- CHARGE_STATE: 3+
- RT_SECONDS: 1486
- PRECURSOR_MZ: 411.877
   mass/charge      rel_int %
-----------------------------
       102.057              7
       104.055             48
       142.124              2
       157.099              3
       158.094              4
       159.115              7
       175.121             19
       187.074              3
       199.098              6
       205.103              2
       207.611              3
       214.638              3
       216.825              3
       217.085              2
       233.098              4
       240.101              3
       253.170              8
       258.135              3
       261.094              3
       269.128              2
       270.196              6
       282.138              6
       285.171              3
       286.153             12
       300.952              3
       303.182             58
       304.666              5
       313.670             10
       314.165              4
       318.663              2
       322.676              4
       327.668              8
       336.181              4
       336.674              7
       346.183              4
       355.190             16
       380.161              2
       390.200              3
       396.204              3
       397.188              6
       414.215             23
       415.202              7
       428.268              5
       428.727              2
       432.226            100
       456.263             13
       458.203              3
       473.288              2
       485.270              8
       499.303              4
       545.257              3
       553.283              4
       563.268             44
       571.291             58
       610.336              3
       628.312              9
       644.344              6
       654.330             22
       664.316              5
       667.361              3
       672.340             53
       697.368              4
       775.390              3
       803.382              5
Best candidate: IAMEANGDKER [low, 60%]
Neutral mass: 1232.609 Da
Identified fragments: y1 175.121, y1-NH3 158.094, y2-H2O 286.153, imm M 104.055

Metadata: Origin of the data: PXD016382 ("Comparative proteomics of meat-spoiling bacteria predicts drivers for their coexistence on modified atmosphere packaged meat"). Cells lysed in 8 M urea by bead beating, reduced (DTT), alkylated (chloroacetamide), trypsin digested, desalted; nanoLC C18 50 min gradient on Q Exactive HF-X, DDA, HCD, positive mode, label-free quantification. Sample conditions: material: bacterial cells; medium: meat simulation medium; time: exponential growth phase. enzyme=trypsin. Which instrument and fragmentation? Q Exactive HF-X and HCD.